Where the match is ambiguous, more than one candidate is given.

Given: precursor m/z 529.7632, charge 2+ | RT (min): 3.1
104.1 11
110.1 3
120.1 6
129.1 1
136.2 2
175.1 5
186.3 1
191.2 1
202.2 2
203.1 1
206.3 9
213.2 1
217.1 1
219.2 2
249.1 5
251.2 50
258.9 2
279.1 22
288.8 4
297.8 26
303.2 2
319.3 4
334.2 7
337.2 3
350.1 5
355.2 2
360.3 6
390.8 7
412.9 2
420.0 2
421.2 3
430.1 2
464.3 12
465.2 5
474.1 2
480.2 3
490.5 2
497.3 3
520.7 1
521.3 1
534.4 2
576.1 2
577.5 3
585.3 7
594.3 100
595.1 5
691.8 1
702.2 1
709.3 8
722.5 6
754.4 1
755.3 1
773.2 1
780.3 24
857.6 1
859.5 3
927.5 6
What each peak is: {"175.1": "y1 +R", "303.2": "y2 +K", "360.3": "y3 +G", "497.3": "y4 +H", "249.1": "y4++", "594.3": "y5 +P", "297.8": "y5++", "709.3": "y6 +D", "355.2": "y6++", "780.3": "y7 +A", "390.8": "y7++", "927.5": "y8 +F", "464.3": "y8++", "279.1": "b2 +MF", "350.1": "b3 +A", "465.2": "b4 +D", "480.2": "y4-NH3", "251.2": "a2", "110.1": "immonium H", "120.1": "immonium F"}
Candidate: MFADPHGKR (prob. 99%)
Elemental formula: C46H71N15O12S; Calculated mass: 1057.5127 Da; Mass error: -0.8 ppm; Share of listed intensity explained: 74%; Cleavages seen: 8 of 8; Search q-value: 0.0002; Measured neutral mass: 1057.512 Da; Order not shown by the fragments: none

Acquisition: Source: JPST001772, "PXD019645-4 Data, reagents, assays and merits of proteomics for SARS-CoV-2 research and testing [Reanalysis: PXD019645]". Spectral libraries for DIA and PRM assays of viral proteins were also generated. Protease for the digest: trypsin. Measured on Orbitrap Fusion Lumos. Fragment tolerance: 0.5 m/z.